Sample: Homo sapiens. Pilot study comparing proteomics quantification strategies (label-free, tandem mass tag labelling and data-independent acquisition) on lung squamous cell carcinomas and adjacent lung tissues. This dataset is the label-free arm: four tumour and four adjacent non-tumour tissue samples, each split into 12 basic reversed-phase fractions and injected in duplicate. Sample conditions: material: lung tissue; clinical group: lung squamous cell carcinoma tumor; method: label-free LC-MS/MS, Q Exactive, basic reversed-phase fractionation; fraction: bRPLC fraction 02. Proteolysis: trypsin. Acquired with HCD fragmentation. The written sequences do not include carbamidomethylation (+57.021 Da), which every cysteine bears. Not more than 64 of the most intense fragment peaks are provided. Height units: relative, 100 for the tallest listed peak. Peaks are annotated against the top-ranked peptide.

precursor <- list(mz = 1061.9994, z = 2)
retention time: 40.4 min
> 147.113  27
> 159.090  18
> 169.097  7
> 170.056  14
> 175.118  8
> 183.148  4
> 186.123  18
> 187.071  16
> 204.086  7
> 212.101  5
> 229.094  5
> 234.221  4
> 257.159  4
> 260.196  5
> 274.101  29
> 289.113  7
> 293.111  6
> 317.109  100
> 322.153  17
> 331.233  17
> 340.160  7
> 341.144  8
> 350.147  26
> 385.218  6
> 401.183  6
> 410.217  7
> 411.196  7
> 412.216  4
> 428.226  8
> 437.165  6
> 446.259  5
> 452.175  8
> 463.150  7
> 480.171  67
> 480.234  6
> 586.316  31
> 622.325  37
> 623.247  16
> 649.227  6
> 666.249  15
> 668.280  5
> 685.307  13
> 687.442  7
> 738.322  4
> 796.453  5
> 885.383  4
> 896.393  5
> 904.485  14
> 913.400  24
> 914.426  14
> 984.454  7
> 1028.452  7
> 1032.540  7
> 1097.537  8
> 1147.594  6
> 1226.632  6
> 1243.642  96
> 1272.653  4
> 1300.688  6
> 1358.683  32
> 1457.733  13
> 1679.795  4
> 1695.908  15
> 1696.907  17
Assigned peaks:
147.113  y(1)
260.196  y(2)
331.233  y(3)
446.259  y(4)
687.442  y(6)
904.485  y(8)
1032.540  y(9)
1243.642  y(11)
622.325  y(11)^2
1358.683  y(12)
1457.733  y(13)
317.109  b(3)
480.171  b(4)
666.249  b(5)
1226.632  y(11)-NH3
170.056  b(2)-H2O
289.113  a(3)
452.175  a(4)
187.071  int(GE)
212.101  int(PN)
293.111  int(EY)
322.153  int(YW-CO)
340.160  int(PNQ)
350.147  int(YW)
401.183  int(WVD)
685.307  int(PNQGCK)
159.090  imm W
Peptide call: (carb)-SGEYWVDPNQGCKLDAIK - almost certain
Modified residues: carbamylation on the N-terminus
Elemental formula: C92H139N25O31S
Mass error: +2.5 ppm
Intensity explained: 64%
Bond coverage: 12 of 17
Protein match: Collagen alpha-1(III) chain (COL3A1, P02461)
Location: 1274-1291